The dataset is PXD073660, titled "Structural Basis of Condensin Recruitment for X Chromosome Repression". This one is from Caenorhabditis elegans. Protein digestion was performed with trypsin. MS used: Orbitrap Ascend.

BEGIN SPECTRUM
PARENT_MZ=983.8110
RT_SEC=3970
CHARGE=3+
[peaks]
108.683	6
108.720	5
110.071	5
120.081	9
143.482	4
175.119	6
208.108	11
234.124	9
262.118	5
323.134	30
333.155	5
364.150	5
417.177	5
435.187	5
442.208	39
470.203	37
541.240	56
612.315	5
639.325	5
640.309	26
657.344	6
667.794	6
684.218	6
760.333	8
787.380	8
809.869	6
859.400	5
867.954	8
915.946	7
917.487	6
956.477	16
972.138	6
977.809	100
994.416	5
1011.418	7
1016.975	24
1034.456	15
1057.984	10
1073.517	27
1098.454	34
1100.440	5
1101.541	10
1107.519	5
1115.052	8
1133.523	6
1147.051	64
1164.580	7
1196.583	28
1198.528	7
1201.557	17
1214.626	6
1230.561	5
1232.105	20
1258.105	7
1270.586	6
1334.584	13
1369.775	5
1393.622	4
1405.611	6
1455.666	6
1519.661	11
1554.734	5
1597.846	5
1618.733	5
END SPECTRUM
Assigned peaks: imm(H) 110.07, imm(F) 120.08, y1 175.12, b2-H2O 208.11, internal NF-CO 234.12, internal NF 262.12, b3-NH3 323.13, internal NFA 333.16, b4-NH3 470.20, b5-NH3 541.24, b6-H2O 639.33, b6-NH3 640.31, y11++ 667.79, y13++ 760.33, b7-NH3 787.38, y14++ 809.87, y15++ 859.40, b16-H2O++ 867.95, y16++ 915.95, b8 917.49, precursor-H2O+++ 977.81, y8 1011.42, y18++ 1016.98, y9-CH4SO 1034.46, y19++ 1073.52, y9 1098.45, b10-H2O 1101.54, y20-CH4SO++ 1115.05, y10-CH4SO 1133.52, y20++ 1147.05, y21-CH4SO++ 1164.58, y21++ 1196.58, b11-H2O 1214.63, y22++ 1232.11, b23++ 1258.11, y11-CH4SO 1270.59, y11 1334.58, y12 1405.61, y13-CH4SO 1455.67, y13 1519.66, y14-CH4SO 1554.73, b15-H2O 1597.85, y14 1618.73
Best hit: QPNFAVFLSDIVVNAHVSGEC(+57.02)ETM(+15.99)LR
Reliability: 0.99
PTMs: carbamidomethylation on C21 and oxidation on M24; Chemical formula: C128H201N35O41S2; Share of listed intensity explained: 80%; Bond coverage: 15 of 25; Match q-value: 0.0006; Source protein: Condensin complex subunit capg-1 (capg-1, G5EFJ4); Location: 799-824; Precursor neutral mass: 2948.411 Da; Order not shown by the fragments: Q1-F4, S9-D10, H16-V17, G19-T23, M24-L25
Apparently also in the isolation window: FDTAISTVFFAQLDYHVVQTSDEC(+57.02)R, charge 3, m/z 983.80; its peaks: b3 364.15, b4 435.19, y10 1230.56, y11 1393.62